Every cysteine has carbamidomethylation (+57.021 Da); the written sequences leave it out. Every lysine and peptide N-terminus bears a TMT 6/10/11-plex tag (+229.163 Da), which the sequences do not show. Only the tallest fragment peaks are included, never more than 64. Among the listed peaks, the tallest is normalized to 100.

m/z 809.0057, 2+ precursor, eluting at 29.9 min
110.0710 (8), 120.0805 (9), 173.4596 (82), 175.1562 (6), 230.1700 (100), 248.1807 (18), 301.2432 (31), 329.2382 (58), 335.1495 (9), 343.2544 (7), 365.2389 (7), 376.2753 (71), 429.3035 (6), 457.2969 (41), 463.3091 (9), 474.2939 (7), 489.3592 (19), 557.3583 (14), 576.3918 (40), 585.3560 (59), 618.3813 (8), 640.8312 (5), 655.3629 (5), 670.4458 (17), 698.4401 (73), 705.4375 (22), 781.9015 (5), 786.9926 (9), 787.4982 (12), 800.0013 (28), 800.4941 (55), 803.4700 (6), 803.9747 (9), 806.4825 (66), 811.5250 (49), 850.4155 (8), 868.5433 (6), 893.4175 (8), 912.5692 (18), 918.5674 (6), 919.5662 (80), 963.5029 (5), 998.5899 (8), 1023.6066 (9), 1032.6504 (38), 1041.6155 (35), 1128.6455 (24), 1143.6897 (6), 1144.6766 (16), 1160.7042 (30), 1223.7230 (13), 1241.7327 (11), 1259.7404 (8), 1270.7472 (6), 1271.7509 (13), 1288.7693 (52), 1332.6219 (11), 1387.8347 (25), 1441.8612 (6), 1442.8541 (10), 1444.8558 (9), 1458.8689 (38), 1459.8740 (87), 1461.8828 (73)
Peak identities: 376.28 y1; 489.36 y2; 576.39 y3; 705.44 y4; 806.48 y5; 919.57 y6; 1032.65 y7; 1160.70 y8; 1288.77 y9; 329.24 b1; 457.30 b2; 585.36 b3; 698.44 b4; 811.53 b5; 912.57 b6; 1041.62 b7; 1128.65 b8; 1241.73 b9; 1143.69 y8-NH3; 1270.75 y9-H2O; 1271.75 y9-NH3; 1023.61 b7-H2O; 1223.72 b9-H2O; 301.24 a1; 429.30 a2; 557.36 a3; 670.45 a4; 800.00 parent-H2O++; 800.49 parent-NH3++; 230.17 tag ion
Suggested sequence: VQQILTESLK
ID confidence: almost certain, 99%
Modified residues: only the fixed ones; Chemical formula: C67[13C]8H131N15[15N]2O21; Calculated mass: 1615.9915 Da; Mass error: +3.3 ppm; Share of listed intensity explained: 67%; Bond coverage: 9 of 9; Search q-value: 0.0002; From protein: Dynein light chain Tctex-type protein 2 (DYNLT2, Q8IZS6); Organism: Homo sapiens; Precursor neutral mass: 1615.997 Da; Order not shown by the fragments: none

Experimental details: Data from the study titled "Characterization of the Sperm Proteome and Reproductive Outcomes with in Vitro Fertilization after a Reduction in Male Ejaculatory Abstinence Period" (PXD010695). Sample from Homo sapiens. Conditions of this sample: material: sperm from semen; clinical group: normal. For digestion, trypsin was used. The peptide ions were fragmented by HCD; the mass spectrometer was Orbitrap Fusion.